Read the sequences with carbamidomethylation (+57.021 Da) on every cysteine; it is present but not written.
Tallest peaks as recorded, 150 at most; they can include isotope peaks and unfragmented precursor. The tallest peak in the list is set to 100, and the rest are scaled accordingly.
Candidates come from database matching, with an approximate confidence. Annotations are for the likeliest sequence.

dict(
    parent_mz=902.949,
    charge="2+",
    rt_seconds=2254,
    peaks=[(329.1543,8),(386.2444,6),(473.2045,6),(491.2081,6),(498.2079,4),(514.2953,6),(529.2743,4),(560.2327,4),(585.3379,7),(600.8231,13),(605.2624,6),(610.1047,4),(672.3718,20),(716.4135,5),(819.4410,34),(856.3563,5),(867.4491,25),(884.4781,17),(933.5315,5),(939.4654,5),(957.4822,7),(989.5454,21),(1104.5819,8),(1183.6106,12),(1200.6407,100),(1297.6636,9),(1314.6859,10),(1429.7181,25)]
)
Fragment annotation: 386.2444 y4; 514.2953 y5 +Q; 585.3379 y6 +A; 672.3718 y7 +S; 819.4410 y8 +F; 989.5454 y10 +GL; 1200.6407 y12 +PN; 600.8231 y12²⁺; 1314.6859 y13 +N; 1429.7181 y14 +D; 491.2081 b4; 605.2624 b5 +N; 1183.6106 y12-NH3; 1297.6636 y13-NH3; 473.2045 b4-H2O; 856.3563 b8-NH3
Rank 1: EFVDNPNGLFSAQAAPK
How sure: 0.99
Also possible: -
Elemental formula: C81H121N21O26; Backbone bonds with an ion: 9 of 16; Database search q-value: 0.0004; Observed mass: 1803.883 Da

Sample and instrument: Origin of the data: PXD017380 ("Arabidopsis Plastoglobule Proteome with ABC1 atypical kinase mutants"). This sample is of Arabidopsis thaliana origin. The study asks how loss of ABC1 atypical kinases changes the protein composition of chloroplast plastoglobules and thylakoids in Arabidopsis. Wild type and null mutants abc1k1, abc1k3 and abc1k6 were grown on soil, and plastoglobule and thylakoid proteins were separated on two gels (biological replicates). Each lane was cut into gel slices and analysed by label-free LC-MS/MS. Sample conditions: strain: Col-0; time: 2.5 weeks growth; medium: soil, 16 hour photoperiod. Proteins were digested with trypsin. The data come from Q Exactive.